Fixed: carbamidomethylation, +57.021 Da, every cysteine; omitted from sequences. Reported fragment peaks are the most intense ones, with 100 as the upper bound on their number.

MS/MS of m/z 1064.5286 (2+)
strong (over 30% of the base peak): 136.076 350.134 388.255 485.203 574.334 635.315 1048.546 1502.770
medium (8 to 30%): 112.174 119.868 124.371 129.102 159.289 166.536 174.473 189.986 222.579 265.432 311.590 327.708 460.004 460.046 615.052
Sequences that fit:
  YADYIEEIEIDSLWAGLK | 60%
Neutral mass: 2127.043 Da
Annotated peaks: 129.102 (y1-H2O) | 136.076 (immonium Y) | 350.134 (b3) | 388.255 (y4) | 574.334 (y5) | 1502.770 (y13)

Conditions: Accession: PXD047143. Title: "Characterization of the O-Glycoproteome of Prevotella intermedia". Organism of origin: Prevotella intermedia ATCC 25611 = DSM 20706. Sample details: strain: ATCC 25611. Digestion protease: trypsin. Acquisition instrument: Orbitrap Fusion Lumos.